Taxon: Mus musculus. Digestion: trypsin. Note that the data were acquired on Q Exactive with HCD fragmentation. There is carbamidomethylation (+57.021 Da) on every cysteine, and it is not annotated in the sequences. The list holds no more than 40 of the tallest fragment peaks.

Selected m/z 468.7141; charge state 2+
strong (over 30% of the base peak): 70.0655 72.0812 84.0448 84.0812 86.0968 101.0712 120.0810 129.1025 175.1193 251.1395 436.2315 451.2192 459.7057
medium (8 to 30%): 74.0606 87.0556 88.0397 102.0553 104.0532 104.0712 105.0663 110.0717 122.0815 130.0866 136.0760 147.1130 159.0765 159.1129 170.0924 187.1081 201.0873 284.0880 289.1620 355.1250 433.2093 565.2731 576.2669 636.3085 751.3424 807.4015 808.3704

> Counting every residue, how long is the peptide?
Residue count: 8.

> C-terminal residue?
Arginine, R.

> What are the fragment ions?
y1 175.1193, y2 289.1620, y3 436.2315, y4 565.2731, y5 636.3085, y6 751.3424, b3-NH3 284.0880, b4-NH3 355.1250, a1 101.0712, parent-H2O^2 459.7057, E-H2O immonium 84.0448, N immonium 87.0556, D immonium 88.0397, E immonium 102.0553, F immonium 120.0810

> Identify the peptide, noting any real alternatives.
QGDAEFNR - 99%

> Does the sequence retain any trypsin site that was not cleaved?
It has none.